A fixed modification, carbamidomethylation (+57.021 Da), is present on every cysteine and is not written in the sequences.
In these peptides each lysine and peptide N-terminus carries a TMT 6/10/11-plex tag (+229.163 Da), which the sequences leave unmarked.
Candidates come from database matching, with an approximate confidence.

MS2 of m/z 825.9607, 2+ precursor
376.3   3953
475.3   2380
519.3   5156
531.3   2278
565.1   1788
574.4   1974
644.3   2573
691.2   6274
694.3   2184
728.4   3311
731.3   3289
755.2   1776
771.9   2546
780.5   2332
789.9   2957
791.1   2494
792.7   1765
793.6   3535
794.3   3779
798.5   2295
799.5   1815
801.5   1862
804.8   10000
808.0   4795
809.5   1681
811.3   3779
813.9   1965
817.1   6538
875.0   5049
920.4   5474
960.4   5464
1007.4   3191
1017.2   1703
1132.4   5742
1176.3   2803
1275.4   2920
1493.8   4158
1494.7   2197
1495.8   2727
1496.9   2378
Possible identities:
#1 SSDGDLCLVVK (prob. 0.99)
Elemental formula: C65[13C]8H125N15[15N]2O23S
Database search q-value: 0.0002
Protein: Poly(A) RNA polymerase GLD2 (TENT2, Q6PIY7)
Position in protein: 211-221
Protein's organism: Homo sapiens
Observed mass: 1649.907 Da
Annotation:
817.1  precursor-H2O++
691.2  b5
1132.4  y8
960.4  y6
519.3  b3
376.3  y1
1275.4  b10
1176.3  b9
475.3  y2
574.4  y3

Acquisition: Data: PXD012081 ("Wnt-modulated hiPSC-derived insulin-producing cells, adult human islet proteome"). Sample organism: Homo sapiens. Conditions of this sample: run type: fraction series; material: hiPSC-derived pancreatic endocrine cells and adult pancreatic islets (mixed in TMT pool); extract: basic pH reversed-phase peptide fraction. Protein digestion was performed with trypsin. The fragmentation method was CID, and the measurements were made on Orbitrap Fusion. Fragments were measured at unit resolution, so match them within 0.5 m/z.